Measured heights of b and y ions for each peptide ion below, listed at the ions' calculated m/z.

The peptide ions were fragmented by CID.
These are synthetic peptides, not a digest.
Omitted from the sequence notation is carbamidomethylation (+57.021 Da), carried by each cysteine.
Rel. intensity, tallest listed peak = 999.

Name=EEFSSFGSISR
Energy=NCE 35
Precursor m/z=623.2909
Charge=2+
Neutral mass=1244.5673
m/z	RelativeIntensity	Annotation
175.119	6	y1
259.092	94	b2
260.148	3	y5 2+
262.151	334	y2
375.235	295	y3
406.161	27	b3
462.267	237	y4
493.193	33	b4
494.248	228	y9 2+
519.289	999	y5
558.770	16	y10 2+
580.225	74	b5
666.357	669	y6
727.293	72	b6
753.389	455	y7
784.315	27	b7
840.421	422	y8
871.347	26	b8
984.431	40	b9
987.489	325	y9
1071.463	29	b10
1116.532	2	y10
$$$$

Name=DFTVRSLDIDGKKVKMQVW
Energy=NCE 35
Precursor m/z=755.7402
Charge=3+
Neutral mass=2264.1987
m/z	RelativeIntensity	Annotation
263.103	15	b2
304.166	71	y2
310.164	4	b5 2+
346.183	21	y5 2+
353.680	4	b6 2+
364.150	17	b3
395.718	17	y6 2+
410.222	8	b7 2+
432.224	24	y3
459.765	72	y7 2+
463.219	10	b4
467.735	5	b8 2+
523.813	10	y8 2+
524.277	42	b9 2+
563.265	33	y4
581.791	11	b10 2+
609.837	18	y10 2+
610.301	36	b11 2+
619.320	64	b5
666.379	328	y11 2+
674.349	32	b12 2+
691.360	132	y5
706.352	38	b6
723.892	35	y12 2+
738.396	109	b13 2+
780.434	47	y13 2+
787.930	117	b14 2+
790.428	184	y6
819.436	138	b7
851.978	177	b15 2+
902.001	108	y15 2+
917.498	142	b16 2+
918.523	295	y7
934.463	999	b8
951.535	24	y16 2+
981.527	392	b17 2+
1002.059	30	y17 2+
1031.062	364	b18 2+
1046.618	16	y8
1047.547	155	b9
1075.593	4	y18 2+
1103.639	25	y9
1162.574	624	b10
1218.666	16	y10
1219.595	89	b11
1331.750	6	y11
1347.690	61	b12
1446.777	2	y12
1475.785	3	b13
1559.861	1	y13
1574.854	2	b14
1702.949	1	b15
$$$$

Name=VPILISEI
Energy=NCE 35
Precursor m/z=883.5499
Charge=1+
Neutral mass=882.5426
m/z	RelativeIntensity	Annotation
261.145	4	y2
310.213	36	b3
348.177	29	y3
423.297	362	b4
461.261	35	y4
536.381	837	b5
574.345	175	y5
623.413	248	b6
687.429	17	y6
752.455	999	b7
784.482	132	y7
$$$$

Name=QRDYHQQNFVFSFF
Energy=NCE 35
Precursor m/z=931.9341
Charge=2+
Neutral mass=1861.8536
m/z	RelativeIntensity	Annotation
285.167	13	b2
313.155	85	y2
400.187	138	y3
400.194	138	b3
478.720	50	b7 2+
547.255	208	y4
563.257	172	b4
609.276	352	b9 2+
646.324	123	y5
658.810	324	b10 2+
700.316	297	b5
732.341	686	y11 2+
732.344	686	b11 2+
775.860	592	b12 2+
789.854	147	y12 2+
793.392	90	y6
828.375	259	b6
849.395	999	b13 2+
867.905	699	y13 2+
907.435	286	y7
956.433	119	b7
1035.493	88	y8
1070.476	142	b8
1163.552	173	y9
1217.545	190	b9
1300.611	202	y10
1316.613	407	b10
1463.674	131	y11
1463.682	131	b11
1550.714	13	b12
1578.701	35	y12
1734.802	10	y13
$$$$

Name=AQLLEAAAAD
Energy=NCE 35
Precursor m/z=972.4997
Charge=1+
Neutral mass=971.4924
m/z	RelativeIntensity	Annotation
313.187	4	b3
418.193	5	y5
426.271	7	b4
547.236	17	y6
555.314	35	b5
626.351	70	b6
660.320	10	y7
697.388	197	b7
768.425	616	b8
773.404	12	y8
839.462	999	b9
901.463	3	y9
$$$$

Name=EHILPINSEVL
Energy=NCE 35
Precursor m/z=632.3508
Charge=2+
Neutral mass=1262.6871
m/z	RelativeIntensity	Annotation
231.170	53	y2
267.109	7	b2
360.213	4	y3
380.193	55	b3
409.232	11	b7 2+
447.245	24	y4
452.748	19	b8 2+
493.277	205	b4
517.269	392	b9 2+
561.288	20	y5
566.803	999	b10 2+
590.330	4	b5
674.372	3	y6
703.414	50	b6
771.425	216	y7
817.457	70	b7
884.509	13	y8
904.489	20	b8
997.593	3	y9
1033.531	346	b9
1132.600	38	b10
1134.652	1	y10
$$$$

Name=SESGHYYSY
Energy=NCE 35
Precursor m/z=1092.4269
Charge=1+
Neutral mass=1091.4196
m/z	RelativeIntensity	Annotation
304.114	2	b3
432.177	10	y3
498.194	436	b5
595.240	9	y4
661.258	999	b6
732.299	62	y5
789.320	165	y6
824.321	832	b7
876.352	280	y7
911.353	302	b8
1005.395	10	y8
$$$$

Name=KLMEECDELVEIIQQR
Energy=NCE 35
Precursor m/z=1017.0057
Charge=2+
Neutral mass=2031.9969
m/z	RelativeIntensity	Annotation
303.178	29	y2
373.227	24	b3
431.236	242	y3
502.269	46	b4
518.210	8	b8 2+
544.320	428	y4
564.325	9	y9 2+
624.286	16	b10 2+
631.312	94	b5
657.404	506	y5
688.807	25	b11 2+
745.349	16	b12 2+
766.375	9	y12 2+
786.447	999	y6
791.343	69	b6
830.896	21	y13 2+
885.515	640	y7
896.416	67	y14 2+
906.370	466	b7
929.950	25	b15 2+
998.599	796	y8
$$$$

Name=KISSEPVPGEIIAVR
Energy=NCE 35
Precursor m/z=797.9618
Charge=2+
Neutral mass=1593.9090
m/z	RelativeIntensity	Annotation
242.186	10	b2
274.187	5	y2
329.218	15	b3
345.224	17	y3
371.211	5	b7 2+
379.232	4	y7 2+
416.250	9	b4
419.737	1	b8 2+
427.758	22	y8 2+
448.248	6	b9 2+
458.309	20	y4
477.293	2	y9 2+
525.819	12	y10 2+
545.293	158	b5
569.311	4	b11 2+
571.393	39	y5
590.340	8	y11 2+
642.346	10	b6
661.372	5	b13 2+
677.372	4	y13 2+
700.435	40	y6
710.906	6	b14 2+
733.914	72	y14 2+
741.414	169	b7
757.457	28	y7
838.467	7	b8
854.509	469	y8
895.488	10	b9
953.578	29	y9
1024.531	47	b10
1050.631	999	y10
1137.615	14	b11
1179.673	56	y11
1250.699	14	b12
1266.705	60	y12
1321.736	9	b13
1353.737	190	y13
1420.805	33	b14
1466.821	34	y14
$$$$